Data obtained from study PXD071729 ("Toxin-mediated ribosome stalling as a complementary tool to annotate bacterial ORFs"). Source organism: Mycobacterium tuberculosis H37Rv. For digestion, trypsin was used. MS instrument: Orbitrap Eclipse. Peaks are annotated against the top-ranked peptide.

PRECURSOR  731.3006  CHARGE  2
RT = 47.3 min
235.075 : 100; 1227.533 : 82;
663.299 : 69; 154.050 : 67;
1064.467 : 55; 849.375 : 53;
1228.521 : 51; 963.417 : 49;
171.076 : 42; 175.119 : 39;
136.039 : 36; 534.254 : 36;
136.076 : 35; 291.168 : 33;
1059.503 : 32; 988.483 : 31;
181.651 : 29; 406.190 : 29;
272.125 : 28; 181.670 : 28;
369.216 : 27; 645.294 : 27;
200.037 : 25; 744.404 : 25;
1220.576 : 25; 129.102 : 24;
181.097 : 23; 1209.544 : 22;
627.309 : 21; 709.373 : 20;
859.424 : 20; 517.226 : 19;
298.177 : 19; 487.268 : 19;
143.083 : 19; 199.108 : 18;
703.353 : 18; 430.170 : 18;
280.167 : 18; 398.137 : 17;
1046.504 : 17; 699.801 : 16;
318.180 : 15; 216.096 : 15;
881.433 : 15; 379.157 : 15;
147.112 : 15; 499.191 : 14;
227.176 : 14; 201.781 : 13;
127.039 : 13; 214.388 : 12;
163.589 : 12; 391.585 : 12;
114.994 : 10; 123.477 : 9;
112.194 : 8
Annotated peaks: y1-H2O at 129.102; Imm-Y at 136.076; y1 at 147.112; b2-CH4SO at 171.076; int(TN) at 216.096; b2 at 235.075; y3 at 291.168; b3 at 398.137; y4 at 406.190; int(NWE) at 430.170; b4 at 499.191; y5-NH3 at 517.226; y5 at 534.254; y6-H2O at 645.294; y6 at 663.299; y7 at 849.375; y8 at 963.417; y9 at 1064.467; y10 at 1227.533
Interpretation: SM[+15.9949]YTNWEQDGSK [0.99]
Formula: C61H88N16O24S
Theoretical neutral mass: 1460.5878 Da
Error: -0.8 ppm
Matched intensity: 47%
Backbone bonds with an ion: 9 of 11
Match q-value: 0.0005
Neutral mass: 1460.587 Da